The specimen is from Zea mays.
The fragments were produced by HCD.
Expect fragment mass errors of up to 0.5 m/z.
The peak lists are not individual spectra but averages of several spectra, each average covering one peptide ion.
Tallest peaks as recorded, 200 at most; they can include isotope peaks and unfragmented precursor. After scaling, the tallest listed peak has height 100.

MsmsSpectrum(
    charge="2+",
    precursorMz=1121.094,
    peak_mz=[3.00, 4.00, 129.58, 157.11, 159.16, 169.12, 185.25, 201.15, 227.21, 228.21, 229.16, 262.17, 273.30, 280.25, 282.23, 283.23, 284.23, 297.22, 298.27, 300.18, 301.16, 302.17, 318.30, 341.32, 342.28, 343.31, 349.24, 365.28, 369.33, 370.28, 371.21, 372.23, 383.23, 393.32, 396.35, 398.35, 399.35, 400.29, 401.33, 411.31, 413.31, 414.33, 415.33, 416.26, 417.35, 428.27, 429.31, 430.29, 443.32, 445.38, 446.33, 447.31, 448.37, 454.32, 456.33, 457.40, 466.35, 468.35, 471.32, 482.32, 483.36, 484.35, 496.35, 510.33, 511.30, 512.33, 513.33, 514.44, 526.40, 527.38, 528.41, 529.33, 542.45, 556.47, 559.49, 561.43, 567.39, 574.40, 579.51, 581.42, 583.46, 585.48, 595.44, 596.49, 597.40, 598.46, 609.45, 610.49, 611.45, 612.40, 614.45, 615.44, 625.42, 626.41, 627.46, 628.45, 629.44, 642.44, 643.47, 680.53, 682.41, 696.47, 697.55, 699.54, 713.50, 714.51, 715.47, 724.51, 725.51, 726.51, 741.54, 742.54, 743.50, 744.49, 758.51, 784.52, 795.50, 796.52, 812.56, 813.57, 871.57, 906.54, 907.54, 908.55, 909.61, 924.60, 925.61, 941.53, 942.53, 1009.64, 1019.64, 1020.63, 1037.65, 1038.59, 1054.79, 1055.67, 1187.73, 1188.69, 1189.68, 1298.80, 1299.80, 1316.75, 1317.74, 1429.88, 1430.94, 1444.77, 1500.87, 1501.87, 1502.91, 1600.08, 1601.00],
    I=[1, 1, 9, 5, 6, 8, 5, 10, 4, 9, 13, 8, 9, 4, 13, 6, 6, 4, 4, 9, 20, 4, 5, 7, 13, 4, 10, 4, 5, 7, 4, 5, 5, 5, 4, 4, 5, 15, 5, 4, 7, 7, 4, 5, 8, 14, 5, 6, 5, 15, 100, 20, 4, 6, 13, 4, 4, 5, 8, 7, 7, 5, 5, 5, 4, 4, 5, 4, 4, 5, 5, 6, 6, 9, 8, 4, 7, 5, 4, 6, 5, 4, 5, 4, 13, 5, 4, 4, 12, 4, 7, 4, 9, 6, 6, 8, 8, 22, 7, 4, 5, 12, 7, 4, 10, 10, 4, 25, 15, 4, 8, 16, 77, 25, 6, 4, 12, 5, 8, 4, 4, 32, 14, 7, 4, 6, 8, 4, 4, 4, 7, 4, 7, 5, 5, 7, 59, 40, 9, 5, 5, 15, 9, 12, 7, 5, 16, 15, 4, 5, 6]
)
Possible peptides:
#1 DLINWVALEPAIYPSIPSDK | secure
Modified residues: none
Explained intensity: 52%
Cleavages seen: 15 of 19
From protein: Beta-fructofuranosidase, cell wall isozyme (P49174)
Species: Zea mays
Explained peaks: 159.16 imm W, 201.15 a2+, 229.16 b2+, 262.17 y2+, 342.28 b3+, 349.24 y3+, 428.27 y4-H2O+ or a4+, 446.33 y4+, 447.31 y4+ 13C, 456.33 b4+, 457.40 b4+ 13C, 542.45 y5-NH3+, 559.49 y5+, 614.45 a5+, 625.42 b5-NH3+, 628.45 y6-H2O+, 629.44 y6-NH3+, 642.44 b5+, 643.47 b5+ 13C, 713.50 a6+, 724.51 b6-NH3+, 741.54 b6+, 743.50 y7+, 744.49 y7+ 13C, 784.52 a7+, 795.50 b7-NH3+, 796.52 b7-NH3+ 13C, 812.56 b7+, 813.57 b7+ 13C, 906.54 y8+, 925.61 b8+, 1019.64 y9+, 1020.63 y9+ 13C, 1037.65 b9-NH3+, 1038.59 b9-NH3+ 13C, 1187.73 y11+, 1188.69 y11+ 13C, 1298.80 y12-H2O+, 1316.75 y12+, 1317.74 y12+ 13C, 1429.88 y13+, 1430.94 y13+ 13C, 1500.87 y14+, 1501.87 y14+ 13C